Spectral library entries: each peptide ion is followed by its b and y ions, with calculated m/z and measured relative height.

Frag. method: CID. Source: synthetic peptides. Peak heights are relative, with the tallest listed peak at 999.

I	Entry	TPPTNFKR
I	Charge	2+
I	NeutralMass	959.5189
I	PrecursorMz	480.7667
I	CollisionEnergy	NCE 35
peak,m/z,intensidade,atribuição
1,175.119,198,y1
2,199.108,163,b2
3,296.160,20,b3
4,303.214,26,y2
5,333.190,11,y5(2+)
6,381.716,699,y6(2+)
7,393.711,10,b7(2+)
8,397.208,22,b4
9,430.243,520,y7(2+)
10,450.282,93,y3
11,511.251,19,b5
12,564.325,67,y4
13,658.320,23,b6
14,665.373,84,y5
15,762.426,999,y6
16,786.414,152,b7
17,859.478,15,y7
END

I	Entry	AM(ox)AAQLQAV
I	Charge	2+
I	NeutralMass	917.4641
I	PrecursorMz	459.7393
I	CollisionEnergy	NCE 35
peak,m/z,intensidade,atribuição
1,189.123,441,y2
2,219.080,60,b2
3,290.117,45,b3
4,317.182,246,y3
5,361.154,218,b4
6,430.266,708,y4
7,489.213,893,b5
8,558.325,162,y5
9,602.297,412,b6
10,629.362,53,y6
11,730.355,999,b7
12,801.392,615,b8
END

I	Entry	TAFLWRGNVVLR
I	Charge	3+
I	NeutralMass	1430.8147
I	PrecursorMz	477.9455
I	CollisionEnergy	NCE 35
peak,m/z,intensidade,atribuição
1,173.092,88,b2
2,175.119,7,y1
3,288.203,6,y2
4,300.695,3,y5(2+)
5,320.160,71,b3
6,329.206,4,y6(2+)
7,387.271,23,y3
8,388.216,25,b6(2+)
9,407.256,24,y7(2+)
10,433.245,39,b4
11,473.748,1,b8(2+)
12,486.340,7,y4
13,500.296,231,y8(2+)
14,523.283,16,b9(2+)
15,556.838,246,y9(2+)
16,572.817,3,b10(2+)
17,600.383,5,y5
18,619.324,5,b5
19,629.359,6,b11(2+)
20,630.372,999,y10(2+)
21,657.404,16,y6
22,665.891,14,y11(2+)
23,775.425,2,b6
24,832.446,1,b7
25,946.489,1,b8
END

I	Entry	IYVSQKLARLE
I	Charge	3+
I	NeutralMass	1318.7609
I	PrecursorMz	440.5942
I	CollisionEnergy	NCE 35
peak,m/z,intensidade,atribuição
1,148.060,1,y1
2,209.126,1,y3(2+)
3,244.645,1,y4(2+)
4,261.145,1,y2
5,277.155,84,b2
6,301.187,8,y5(2+)
7,360.208,5,b6(2+)
8,365.235,5,y6(2+)
9,376.223,9,b3
10,416.750,3,b7(2+)
11,417.246,8,y3
12,429.264,6,y7(2+)
13,452.269,1,b8(2+)
14,463.255,2,b4
15,472.780,66,y8(2+)
16,488.283,21,y4
17,522.314,999,y9(2+)
18,530.319,4,b9(2+)
19,586.861,3,b10(2+)
20,591.314,2,b5
21,601.367,15,y5
22,603.846,222,y10(2+)
23,719.409,5,b6
24,729.462,3,y6
25,832.493,1,b7
26,857.520,1,y7
27,944.552,1,y8
END

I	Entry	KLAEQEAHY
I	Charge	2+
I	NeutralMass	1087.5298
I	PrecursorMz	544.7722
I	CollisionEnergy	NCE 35
peak,m/z,intensidade,atribuição
1,182.081,21,y1
2,242.186,45,b2
3,260.114,1,y4(2+)
4,313.223,33,b3
5,319.140,151,y2
6,324.143,2,y5(2+)
7,350.187,5,b6(2+)
8,385.706,2,b7(2+)
9,390.177,181,y3
10,424.183,69,y7(2+)
11,442.266,83,b4
12,454.235,999,b8(2+)
13,480.725,24,y8(2+)
14,519.220,50,y4
15,570.325,17,b5
16,647.278,95,y5
17,699.367,171,b6
18,770.404,390,b7
19,776.321,98,y6
20,847.358,507,y7
21,907.463,66,b8
22,960.442,387,y8
END

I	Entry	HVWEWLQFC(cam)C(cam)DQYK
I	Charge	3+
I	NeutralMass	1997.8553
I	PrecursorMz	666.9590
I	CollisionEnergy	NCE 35
peak,m/z,intensidade,atribuição
1,212.111,12,b3(2+)
2,237.135,32,b2
3,277.134,9,y4(2+)
4,310.176,135,y2
5,357.150,242,y5(2+)
6,369.672,162,b5(2+)
7,423.214,19,b3
8,426.214,668,b6(2+)
9,437.165,184,y6(2+)
10,438.235,85,y3
11,490.243,283,b7(2+)
12,510.699,862,y7(2+)
13,552.257,245,b4
14,553.262,291,y4
15,563.777,361,b8(2+)
16,574.729,720,y8(2+)
17,631.271,389,y9(2+)
18,713.292,473,y5
19,723.808,105,b10(2+)
20,724.310,161,y10(2+)
21,738.336,707,b5
22,845.350,415,b12(2+)
23,851.420,507,b6
24,873.323,679,y6
25,881.871,222,y12(2+)
26,926.882,999,b13(2+)
27,931.405,203,y13(2+)
28,979.478,575,b7
29,1020.391,788,y7
30,1126.547,87,b8
31,1148.450,195,y8
32,1261.534,10,y9
33,1286.578,14,b9
END